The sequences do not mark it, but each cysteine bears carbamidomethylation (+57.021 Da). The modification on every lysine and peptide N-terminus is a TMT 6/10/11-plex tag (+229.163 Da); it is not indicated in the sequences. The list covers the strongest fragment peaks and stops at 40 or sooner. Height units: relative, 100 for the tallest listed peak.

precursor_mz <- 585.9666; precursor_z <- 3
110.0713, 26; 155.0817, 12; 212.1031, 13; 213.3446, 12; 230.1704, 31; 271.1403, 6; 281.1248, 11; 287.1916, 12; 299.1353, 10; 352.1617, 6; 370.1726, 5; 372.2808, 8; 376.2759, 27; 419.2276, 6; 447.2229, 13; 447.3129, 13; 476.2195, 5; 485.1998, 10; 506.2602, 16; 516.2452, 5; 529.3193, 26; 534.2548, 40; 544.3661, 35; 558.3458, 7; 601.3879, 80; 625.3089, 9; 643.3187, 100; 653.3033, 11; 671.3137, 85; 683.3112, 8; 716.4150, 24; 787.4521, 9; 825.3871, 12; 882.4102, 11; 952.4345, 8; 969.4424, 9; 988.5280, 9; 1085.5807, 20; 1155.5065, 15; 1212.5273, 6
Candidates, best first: {"GCSHPGGSADGPAK": "confident"}
Intensity explained: 87% | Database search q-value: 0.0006 | Source protein: DNA repair protein complementing XP-C cells (XPC, Q01831) | Position in protein: 59-72 | Species: Homo sapiens | Neutral mass: 1754.878 Da | Stretches of unproven order: none
Assignments: 376.2759 (y1); 447.3129 (y2); 544.3661 (y3); 601.3879 (y4); 716.4150 (y5); 787.4521 (y6); 988.5280 (y9); 1085.5807 (y10); 287.1916 (b1); 447.2229 (b2); 534.2548 (b3); 671.3137 (b4); 825.3871 (b6); 882.4102 (b7); 969.4424 (b8); 1155.5065 (b10); 1212.5273 (b11); 516.2452 (b3-H2O); 653.3033 (b4-H2O); 476.2195 (b8-H2O++); 419.2276 (a2); 506.2602 (a3); 643.3187 (a4); 155.0817 (int(PG)); 212.1031 (int(PGG)); 299.1353 (int(PGGS)); 370.1726 (int(PGGSA)); 485.1998 (int(PGGSAD)); 110.0713 (imm H); 230.1704 (tag ion)

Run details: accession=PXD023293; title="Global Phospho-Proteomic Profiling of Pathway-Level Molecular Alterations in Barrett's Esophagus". The sample is from Homo sapiens. Sample details: material: esophageal biopsy; multiplexed: Barrett's esophagus, paired adjacent normal and non-Barrett's control biopsies. The proteins underwent trypsin digestion. The spectra were recorded on Q Exactive HF-X. Fragment peaks have been charge-reduced to 1+ wherever their charge could be determined.